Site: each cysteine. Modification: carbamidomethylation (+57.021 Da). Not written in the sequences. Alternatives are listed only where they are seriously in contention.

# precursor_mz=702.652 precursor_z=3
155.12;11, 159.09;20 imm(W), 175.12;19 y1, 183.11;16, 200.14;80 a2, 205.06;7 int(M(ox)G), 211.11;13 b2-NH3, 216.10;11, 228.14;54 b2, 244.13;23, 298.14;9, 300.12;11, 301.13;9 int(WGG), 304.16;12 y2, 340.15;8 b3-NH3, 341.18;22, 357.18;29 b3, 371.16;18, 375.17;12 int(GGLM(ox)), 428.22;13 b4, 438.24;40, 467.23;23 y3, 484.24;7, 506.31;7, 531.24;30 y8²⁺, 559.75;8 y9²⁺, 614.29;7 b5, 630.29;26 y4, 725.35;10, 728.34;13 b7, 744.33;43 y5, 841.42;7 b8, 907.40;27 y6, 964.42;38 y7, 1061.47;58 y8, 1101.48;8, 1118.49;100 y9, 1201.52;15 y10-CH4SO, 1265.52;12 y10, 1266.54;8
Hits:
1. NLEAWGGLM(ox)GPGYNYYER, very high
Modifications: oxidation on M9 | Chemical formula: C95H132N24O29S | Cleavages seen: 15 of 17 | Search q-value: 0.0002 | Residues the ladder does not order: N1-L2

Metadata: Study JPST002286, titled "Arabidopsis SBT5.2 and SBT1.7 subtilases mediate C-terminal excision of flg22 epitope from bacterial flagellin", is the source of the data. The study sought Arabidopsis apoplastic proteases that cleave bacterial flagellin at the C-terminus of the flg22 epitope. Proteins secreted into submerged culture medium were separated by native two-dimensional electrophoresis, active gel pieces were found with a fluorescence-quenching substrate and identified by in-gel digestion proteomics. Flagellin digests made with medium from wild-type and subtilase mutant plants were compared, and the leaf apoplast proteome was compared with the submerged culture medium proteome. Recorded for this sample: organism: Arabidopsis thaliana; strain: Columbia; material: submerged culture medium; genotype: wild type; medium: B5 liquid medium with 1% sucrose; extract: Lys-C/trypsin digest. The enzyme used for digestion was trypsin. Spectra were acquired by HCD fragmentation; the instrument was Q Exactive.